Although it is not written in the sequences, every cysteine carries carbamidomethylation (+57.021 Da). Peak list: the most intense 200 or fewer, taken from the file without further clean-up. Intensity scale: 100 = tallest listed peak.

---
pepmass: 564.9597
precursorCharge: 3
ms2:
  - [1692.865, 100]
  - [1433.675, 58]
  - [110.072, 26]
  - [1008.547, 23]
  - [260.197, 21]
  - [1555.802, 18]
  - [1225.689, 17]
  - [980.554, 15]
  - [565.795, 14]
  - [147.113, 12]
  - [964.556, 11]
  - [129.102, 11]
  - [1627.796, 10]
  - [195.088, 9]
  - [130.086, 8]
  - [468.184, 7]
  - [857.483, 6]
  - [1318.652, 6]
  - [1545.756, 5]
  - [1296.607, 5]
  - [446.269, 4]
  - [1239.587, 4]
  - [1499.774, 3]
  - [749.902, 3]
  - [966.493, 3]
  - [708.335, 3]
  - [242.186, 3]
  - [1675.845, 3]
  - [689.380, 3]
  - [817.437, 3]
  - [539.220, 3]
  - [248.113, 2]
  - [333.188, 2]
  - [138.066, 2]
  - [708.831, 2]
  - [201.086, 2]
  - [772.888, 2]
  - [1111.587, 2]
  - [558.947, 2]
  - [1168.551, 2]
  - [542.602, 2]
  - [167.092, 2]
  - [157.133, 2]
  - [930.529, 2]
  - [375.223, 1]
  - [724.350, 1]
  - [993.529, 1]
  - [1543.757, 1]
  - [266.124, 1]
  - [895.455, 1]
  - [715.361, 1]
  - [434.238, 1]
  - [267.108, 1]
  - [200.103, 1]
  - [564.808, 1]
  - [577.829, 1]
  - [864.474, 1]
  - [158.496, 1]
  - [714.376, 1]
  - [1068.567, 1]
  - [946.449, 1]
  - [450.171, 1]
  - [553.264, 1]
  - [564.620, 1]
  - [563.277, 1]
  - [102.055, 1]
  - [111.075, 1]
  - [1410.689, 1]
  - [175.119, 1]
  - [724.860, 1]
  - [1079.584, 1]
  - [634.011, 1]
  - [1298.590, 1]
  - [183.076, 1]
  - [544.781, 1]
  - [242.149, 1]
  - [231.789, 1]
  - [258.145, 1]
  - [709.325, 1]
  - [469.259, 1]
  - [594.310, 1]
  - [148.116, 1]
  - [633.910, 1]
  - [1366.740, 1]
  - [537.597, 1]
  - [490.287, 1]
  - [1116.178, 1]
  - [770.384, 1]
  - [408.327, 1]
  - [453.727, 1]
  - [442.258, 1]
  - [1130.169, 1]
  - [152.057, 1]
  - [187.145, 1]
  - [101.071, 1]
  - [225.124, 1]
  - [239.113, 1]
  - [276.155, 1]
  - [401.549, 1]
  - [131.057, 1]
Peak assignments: [(147.113, "y1 +K"), (260.197, "y2 +L"), (375.223, "y3 +D"), (577.829, "y10^2"), (1225.689, "y11 +A"), (714.376, "y13^2 +SD"), (749.902, "y14^2 +A"), (1555.802, "y15 +G"), (195.088, "b2 +HG"), (266.124, "b3 +A"), (468.184, "b5 +SD"), (539.220, "b6 +A"), (1318.652, "b13"), (1433.675, "b14 +D"), (129.102, "y1-18"), (130.086, "y1-17"), (242.186, "y2-18"), (248.113, "b3-18"), (450.171, "b5-18"), (708.335, "b14-18^2"), (167.092, "a2"), (1692.865, "precursor"), (102.055, "imm. E"), (110.072, "imm. H"), (111.075, "imm. H 13C"), (148.116, "y1 13C"), (708.831, "b14-18^2 13C")]
Hits:
  HGASDAPLRLNGEDLK (confidence 0.99)
Chemical formula: C71H117N23O25; Precursor error: -1.1 ppm; Intensity explained: 66%; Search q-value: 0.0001; From protein: Aminopeptidase N (pepN, P04825); Protein positions: 45-60; Neutral mass: 1691.857 Da; Order not shown by the fragments: S4-D5, P7-E13

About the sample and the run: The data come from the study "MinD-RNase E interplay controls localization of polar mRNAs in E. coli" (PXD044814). Origin (species): Escherichia coli. Sample details: strain: chi1488 (minicell-producing); material: minicells (cell poles); extract: anti-GFP pull-down of MS2-GFP-bound RNA, on-bead tryptic digest. Enzymatic digestion was performed using trypsin. Analysis was carried out on Q Exactive Plus. Multiply charged fragments may be listed at their singly charged m/z, since the data were charge-deconvoluted.